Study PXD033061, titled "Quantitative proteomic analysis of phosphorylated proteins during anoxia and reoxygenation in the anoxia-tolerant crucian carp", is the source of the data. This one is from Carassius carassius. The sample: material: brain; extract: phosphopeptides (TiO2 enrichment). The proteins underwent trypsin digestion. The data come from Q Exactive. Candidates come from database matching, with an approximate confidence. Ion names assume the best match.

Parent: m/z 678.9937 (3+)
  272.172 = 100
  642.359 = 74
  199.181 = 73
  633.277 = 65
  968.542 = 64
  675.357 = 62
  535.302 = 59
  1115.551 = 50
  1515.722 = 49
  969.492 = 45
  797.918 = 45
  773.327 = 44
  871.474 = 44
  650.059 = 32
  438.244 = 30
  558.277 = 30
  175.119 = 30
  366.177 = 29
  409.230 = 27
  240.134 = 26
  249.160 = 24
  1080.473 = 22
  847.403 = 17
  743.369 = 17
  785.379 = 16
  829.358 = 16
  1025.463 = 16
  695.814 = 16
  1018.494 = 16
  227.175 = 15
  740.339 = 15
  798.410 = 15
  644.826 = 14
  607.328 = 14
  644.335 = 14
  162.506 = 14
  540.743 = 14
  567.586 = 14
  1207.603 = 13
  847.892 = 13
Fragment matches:
- 175.119: y1
- 272.172: y2
- 633.277: y5
- 227.175: b2
- 968.542: b8
- 438.244: y4-H3PO4
- 535.302: y5-H3PO4
- 199.181: a2
Sequences that fit:
* ILQEKLDQPVS(+79.97)APPS(+79.97)PR (90%)
Modifications: phosphorylation on S11 and phosphorylation on S15 | Elemental formula: C83H141N23O32P2 | Calculated mass: 2033.9588 Da | Error: +0.2 ppm | Intensity explained: 34% | Observed mass: 2033.959 Da | Order not shown by the fragments: Q3-Q8, P9-A12, P13-S15